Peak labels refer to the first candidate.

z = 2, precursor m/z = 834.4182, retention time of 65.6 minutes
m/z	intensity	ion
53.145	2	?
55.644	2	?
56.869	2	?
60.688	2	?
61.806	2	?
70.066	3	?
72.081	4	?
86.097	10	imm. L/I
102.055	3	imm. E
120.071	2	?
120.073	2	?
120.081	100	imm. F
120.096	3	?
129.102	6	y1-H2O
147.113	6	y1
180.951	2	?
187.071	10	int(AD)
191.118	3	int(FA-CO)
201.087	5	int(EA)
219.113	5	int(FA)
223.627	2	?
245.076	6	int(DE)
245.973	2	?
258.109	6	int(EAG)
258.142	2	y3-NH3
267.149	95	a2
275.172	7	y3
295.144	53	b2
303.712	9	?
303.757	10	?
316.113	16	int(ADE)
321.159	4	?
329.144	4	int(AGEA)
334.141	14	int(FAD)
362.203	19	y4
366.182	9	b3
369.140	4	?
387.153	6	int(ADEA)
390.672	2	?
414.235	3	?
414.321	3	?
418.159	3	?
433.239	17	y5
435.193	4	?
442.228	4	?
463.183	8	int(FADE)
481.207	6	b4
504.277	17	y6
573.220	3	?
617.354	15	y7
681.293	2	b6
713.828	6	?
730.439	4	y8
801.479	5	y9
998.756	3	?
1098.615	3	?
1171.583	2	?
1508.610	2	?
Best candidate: FFADEAGEAILAASGAK (99%)
Formula: C75H114N18O25 | Monoisotopic mass: 1666.8203 Da | Intensity explained: 83% | Cleavages seen: 12 of 16 | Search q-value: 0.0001 | From protein: Aspartate--tRNA(Asp/Asn) ligase (aspS, A0ABM9MLX5) | Position in protein: 371-387 | Stretches of unproven order: E5-A6, G7-E8, G15-A16

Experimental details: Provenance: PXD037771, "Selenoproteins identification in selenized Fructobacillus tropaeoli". This sample is of Fructobacillus tropaeoli origin. The sample: strain: CRL 2034; material: cell-free extract; medium: MRSf; time: 24 h growth; extract: size-exclusion chromatography selenium peak fraction, trypsin digest. The proteins had been digested by trypsin. These are HCD spectra acquired on Q Exactive HF.